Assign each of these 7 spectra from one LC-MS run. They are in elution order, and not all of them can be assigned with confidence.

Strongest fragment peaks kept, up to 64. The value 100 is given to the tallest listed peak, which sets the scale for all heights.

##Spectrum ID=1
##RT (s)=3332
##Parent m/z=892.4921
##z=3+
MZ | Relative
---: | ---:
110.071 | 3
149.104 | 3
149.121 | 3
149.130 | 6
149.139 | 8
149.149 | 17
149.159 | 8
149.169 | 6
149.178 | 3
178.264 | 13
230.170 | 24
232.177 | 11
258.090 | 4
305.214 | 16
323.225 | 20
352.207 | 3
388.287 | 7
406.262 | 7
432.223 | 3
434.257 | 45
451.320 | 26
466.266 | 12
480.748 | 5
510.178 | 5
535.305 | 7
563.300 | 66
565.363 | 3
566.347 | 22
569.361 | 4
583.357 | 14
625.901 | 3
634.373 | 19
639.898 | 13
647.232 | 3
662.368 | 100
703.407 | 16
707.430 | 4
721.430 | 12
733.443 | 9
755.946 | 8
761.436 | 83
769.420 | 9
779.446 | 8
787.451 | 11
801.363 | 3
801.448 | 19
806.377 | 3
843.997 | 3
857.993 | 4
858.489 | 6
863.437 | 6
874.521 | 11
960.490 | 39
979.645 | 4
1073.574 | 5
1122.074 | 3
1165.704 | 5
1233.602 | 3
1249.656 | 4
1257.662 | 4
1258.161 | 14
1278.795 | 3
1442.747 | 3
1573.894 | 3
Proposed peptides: {"(+304.21)-ELK(+304.21)GELYC(+57.02)LPC(+57.02)HDK(+304.21) isolated at M+1": "99%"}
Order not shown by the fragments: L2-K3, G4-E5
Peak identities: 110.071 -> imm H, 305.214 -> tag ion, 352.207 -> y3++, 406.262 -> a1, 432.223 -> y4++, 434.257 -> b1, 451.320 -> y1, 480.748 -> y5++, 510.178 -> int. PC(+57.02)HD, 566.347 -> y2, 583.357 -> b5++, 639.898 -> b6++, 703.407 -> y3, 721.430 -> b7++, 801.448 -> b8++, 857.993 -> b9++, 858.489 -> b9++ isotope, 863.437 -> y4, 960.490 -> y5, 979.645 -> b3, 1073.574 -> y6, 1165.704 -> b5, 1233.602 -> y7, 1278.795 -> b6

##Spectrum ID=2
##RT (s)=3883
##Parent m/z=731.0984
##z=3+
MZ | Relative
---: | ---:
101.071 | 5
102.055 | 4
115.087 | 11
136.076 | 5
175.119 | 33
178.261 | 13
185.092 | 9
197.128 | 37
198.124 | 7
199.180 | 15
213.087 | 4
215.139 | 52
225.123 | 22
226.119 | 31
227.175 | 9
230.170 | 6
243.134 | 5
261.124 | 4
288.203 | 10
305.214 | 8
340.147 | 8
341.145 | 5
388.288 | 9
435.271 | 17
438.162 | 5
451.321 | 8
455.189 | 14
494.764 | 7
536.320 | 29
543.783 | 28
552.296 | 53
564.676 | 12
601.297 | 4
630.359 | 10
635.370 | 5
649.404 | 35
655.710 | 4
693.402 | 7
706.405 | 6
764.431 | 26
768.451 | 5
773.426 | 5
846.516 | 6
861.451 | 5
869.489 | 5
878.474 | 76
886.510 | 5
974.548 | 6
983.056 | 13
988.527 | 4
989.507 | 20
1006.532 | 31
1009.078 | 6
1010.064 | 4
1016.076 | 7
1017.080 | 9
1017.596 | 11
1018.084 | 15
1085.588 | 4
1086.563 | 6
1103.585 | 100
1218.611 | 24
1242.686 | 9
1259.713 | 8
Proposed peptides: {"ILASDK(+304.21)PYILAEELRR": "85%"}
Order not shown by the fragments: A3-D5, P7-I9, A11-R15
Peak identities: 102.055 -> imm E, 136.076 -> imm Y, 175.119 -> y1, 199.180 -> a2, 227.175 -> b2, 305.214 -> tag ion, 630.359 -> y10++, 655.710 -> y14+++, 693.402 -> y15+++, 773.426 -> y6, 846.516 -> y11++, 869.489 -> y7-NH3, 886.510 -> y7, 974.548 -> y14-NH3++, 983.056 -> y14++, 1009.078 -> b15++, 1242.686 -> y10-NH3, 1259.713 -> y10

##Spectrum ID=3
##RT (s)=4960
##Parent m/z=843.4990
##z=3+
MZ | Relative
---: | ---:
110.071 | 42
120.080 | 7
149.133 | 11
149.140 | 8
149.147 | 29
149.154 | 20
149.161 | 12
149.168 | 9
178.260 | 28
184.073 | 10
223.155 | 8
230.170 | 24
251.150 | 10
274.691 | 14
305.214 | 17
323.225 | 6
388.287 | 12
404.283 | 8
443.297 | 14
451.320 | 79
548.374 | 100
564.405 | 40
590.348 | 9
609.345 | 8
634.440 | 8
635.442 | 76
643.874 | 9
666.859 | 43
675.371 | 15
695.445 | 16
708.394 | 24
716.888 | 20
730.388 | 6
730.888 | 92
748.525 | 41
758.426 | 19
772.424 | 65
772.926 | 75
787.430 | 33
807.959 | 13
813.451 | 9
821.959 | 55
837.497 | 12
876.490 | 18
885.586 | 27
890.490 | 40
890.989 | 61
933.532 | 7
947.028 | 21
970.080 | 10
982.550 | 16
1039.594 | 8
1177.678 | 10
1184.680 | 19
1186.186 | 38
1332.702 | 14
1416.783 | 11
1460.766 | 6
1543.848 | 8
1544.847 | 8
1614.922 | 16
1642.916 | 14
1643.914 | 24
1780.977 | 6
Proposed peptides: {"(+304.21)-VADRLEANLEQVHLALK(+304.21) isolated at M+1": "99%"}
Order not shown by the fragments: A2-D3, R4-L9
Peak identities: 110.071 -> imm H, 305.214 -> tag ion, 404.283 -> b1, 443.297 -> y5++, 451.320 -> y1, 564.405 -> y2, 590.348 -> b3, 635.442 -> y3, 643.874 -> b9++, 708.394 -> b10++, 748.525 -> y4, 772.424 -> b11++, 772.926 -> b11++ isotope, 813.451 -> b12-NH3++, 821.959 -> b12++, 837.497 -> p-NH3+++, 885.586 -> y5, 890.490 -> b13++, 890.989 -> b13++ isotope, 947.028 -> b14++, 982.550 -> b15++, 1543.848 -> b11, 1544.847 -> b11 isotope, 1614.922 -> a12, 1642.916 -> b12, 1643.914 -> b12 isotope

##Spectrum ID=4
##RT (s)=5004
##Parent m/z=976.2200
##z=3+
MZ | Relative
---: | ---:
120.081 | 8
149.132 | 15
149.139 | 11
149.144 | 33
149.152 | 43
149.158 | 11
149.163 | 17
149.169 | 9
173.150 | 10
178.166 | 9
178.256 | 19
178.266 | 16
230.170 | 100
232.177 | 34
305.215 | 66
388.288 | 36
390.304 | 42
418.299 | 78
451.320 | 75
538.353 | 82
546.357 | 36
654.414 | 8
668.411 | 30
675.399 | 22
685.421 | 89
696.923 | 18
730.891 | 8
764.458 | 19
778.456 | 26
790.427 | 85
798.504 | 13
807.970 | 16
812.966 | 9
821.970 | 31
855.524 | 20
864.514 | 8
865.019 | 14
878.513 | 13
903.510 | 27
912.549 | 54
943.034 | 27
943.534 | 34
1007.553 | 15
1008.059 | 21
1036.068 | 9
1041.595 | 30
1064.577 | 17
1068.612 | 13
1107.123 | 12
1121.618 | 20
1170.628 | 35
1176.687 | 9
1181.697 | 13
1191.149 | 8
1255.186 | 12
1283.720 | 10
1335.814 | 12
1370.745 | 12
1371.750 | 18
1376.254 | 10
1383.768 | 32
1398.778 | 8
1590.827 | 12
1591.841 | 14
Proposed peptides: {"(+304.21)-LQEDLK(+304.21)GYSIEEGGLFSK(+304.21) isolated at M+1": "99%"}
Order not shown by the fragments: none
Peak identities: 120.081 -> imm F, 305.215 -> tag ion, 390.304 -> a1, 418.299 -> b1, 451.320 -> y1, 538.353 -> y2, 546.357 -> b2, 668.411 -> b6++, 675.399 -> b3, 685.421 -> y3, 696.923 -> b7++, 778.456 -> b8++, 790.427 -> b4, 798.504 -> y4, 812.966 -> b9-H2O++, 821.970 -> b9++, 855.524 -> y5, 878.513 -> b10++, 903.510 -> b5, 912.549 -> y6, 943.034 -> b11++, 943.534 -> b11++ isotope, 1007.553 -> b12++, 1008.059 -> b12++ isotope, 1036.068 -> b13++, 1041.595 -> y7, 1064.577 -> b14++, 1068.612 -> y14++, 1170.628 -> y8, 1283.720 -> y9, 1335.814 -> b6, 1370.745 -> y10, 1371.750 -> y10 isotope, 1590.827 -> y12, 1591.841 -> y12 isotope

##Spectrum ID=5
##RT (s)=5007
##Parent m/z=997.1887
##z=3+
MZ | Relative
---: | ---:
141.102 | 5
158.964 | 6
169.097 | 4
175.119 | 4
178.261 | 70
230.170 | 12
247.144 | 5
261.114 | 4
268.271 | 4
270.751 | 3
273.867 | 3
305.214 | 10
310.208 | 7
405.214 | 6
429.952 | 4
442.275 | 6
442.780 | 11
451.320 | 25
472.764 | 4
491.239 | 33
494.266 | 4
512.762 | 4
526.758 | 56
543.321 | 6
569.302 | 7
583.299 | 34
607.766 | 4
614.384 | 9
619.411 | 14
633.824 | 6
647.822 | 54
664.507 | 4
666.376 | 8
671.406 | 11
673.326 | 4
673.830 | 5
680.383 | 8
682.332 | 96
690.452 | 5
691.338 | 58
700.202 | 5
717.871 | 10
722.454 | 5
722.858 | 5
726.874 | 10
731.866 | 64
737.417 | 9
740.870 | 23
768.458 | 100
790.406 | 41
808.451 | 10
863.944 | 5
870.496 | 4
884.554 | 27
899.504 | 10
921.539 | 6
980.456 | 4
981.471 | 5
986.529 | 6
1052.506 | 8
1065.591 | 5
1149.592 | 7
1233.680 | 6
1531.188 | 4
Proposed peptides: {"(+304.21)-HTHEGDALESVVFIYSMPGYK(+304.21) isolated at M+1": "99%"}
Order not shown by the fragments: G5-D6
Peak identities: 247.144 -> int. VF, 305.214 -> tag ion, 405.214 -> b4++, 442.275 -> b1, 451.320 -> y1, 491.239 -> b6++, 526.758 -> b7++, 543.321 -> b2, 583.299 -> b8++, 614.384 -> y2, 647.822 -> b9++, 671.406 -> y3, 680.383 -> b3, 682.332 -> b10-H2O++, 691.338 -> b10++, 731.866 -> b11-H2O++, 740.870 -> b11++, 768.458 -> y4, 790.406 -> b12++, 863.944 -> b13++, 899.504 -> y5, 981.471 -> b6, 986.529 -> y6, 1052.506 -> b7, 1149.592 -> y7

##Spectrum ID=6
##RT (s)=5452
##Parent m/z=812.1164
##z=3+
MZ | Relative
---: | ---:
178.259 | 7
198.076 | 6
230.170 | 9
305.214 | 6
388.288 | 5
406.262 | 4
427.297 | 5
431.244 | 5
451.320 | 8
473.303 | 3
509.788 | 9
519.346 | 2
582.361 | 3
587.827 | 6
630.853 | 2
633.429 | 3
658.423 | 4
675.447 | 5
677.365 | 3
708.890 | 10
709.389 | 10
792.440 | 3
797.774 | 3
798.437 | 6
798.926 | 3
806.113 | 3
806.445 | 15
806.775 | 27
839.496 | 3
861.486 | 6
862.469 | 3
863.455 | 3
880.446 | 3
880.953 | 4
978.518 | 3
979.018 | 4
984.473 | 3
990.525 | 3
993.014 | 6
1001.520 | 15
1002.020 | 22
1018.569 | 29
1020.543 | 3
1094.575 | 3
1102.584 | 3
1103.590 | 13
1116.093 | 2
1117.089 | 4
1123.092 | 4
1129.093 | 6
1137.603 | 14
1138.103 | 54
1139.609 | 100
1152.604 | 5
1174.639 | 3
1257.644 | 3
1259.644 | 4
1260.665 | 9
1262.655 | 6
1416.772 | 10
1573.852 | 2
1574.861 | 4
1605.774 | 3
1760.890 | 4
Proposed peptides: unassigned

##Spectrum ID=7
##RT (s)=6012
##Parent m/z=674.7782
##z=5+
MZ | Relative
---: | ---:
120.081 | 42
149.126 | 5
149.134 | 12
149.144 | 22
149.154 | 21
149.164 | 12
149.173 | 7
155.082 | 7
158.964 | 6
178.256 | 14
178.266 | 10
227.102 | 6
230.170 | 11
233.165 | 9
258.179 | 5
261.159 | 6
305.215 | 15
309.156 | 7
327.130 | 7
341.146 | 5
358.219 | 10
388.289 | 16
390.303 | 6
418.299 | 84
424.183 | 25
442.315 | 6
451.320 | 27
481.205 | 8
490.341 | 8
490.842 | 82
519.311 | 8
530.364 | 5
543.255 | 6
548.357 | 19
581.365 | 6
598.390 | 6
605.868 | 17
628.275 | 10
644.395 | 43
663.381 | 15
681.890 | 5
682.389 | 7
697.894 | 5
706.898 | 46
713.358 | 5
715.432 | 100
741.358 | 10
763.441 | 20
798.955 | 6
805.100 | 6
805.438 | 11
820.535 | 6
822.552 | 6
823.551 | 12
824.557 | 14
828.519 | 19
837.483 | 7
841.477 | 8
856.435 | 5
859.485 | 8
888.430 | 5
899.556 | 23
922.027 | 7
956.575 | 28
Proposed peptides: {"(+304.21)-IPEALAGPPNDFGLFLSDDDPK(+304.21)K(+304.21) isolated at M+1": "95%", "(+304.21)-IPEALAGPPN(+0.98)DFGLFLSDDDPK(+304.21)K(+304.21)": "5%"}
The 1 Da shift has two readings: isotope or deamidation.
Order not shown by the fragments: P2-E3, P8-F12, G13-F15
Peak identities, assuming the first: 120.081 -> imm F, 155.082 -> int. GP, 227.102 -> int. PE, 233.165 -> int. LF-CO, 261.159 -> int. LF, 305.215 -> tag ion, 309.156 -> int. PPN, 327.130 -> int. PND, 390.303 -> a1, 418.299 -> b1, 424.183 -> int. PPND, 442.315 -> y2++, 451.320 -> y1, 490.842 -> y3++, 530.364 -> int. PK(+304.21), 548.357 -> y4++, 605.868 -> y5++, 628.275 -> int. PPNDFG, 644.395 -> b3, 663.381 -> y6++, 697.894 -> y7-H2O++, 706.898 -> y7++, 715.432 -> b4, 763.441 -> y8++, 805.100 -> y16+++, 805.438 -> y16+++ isotope, 828.519 -> b5, 899.556 -> b6, 922.027 -> y11++, 956.575 -> b7

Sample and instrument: This sample is of Mus musculus origin. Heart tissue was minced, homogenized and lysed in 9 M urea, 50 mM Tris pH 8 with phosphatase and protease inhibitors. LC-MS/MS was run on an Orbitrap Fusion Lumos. The sample: material: heart. enzyme=trypsin. Recorded with HCD fragmentation (instrument: Orbitrap Fusion Lumos).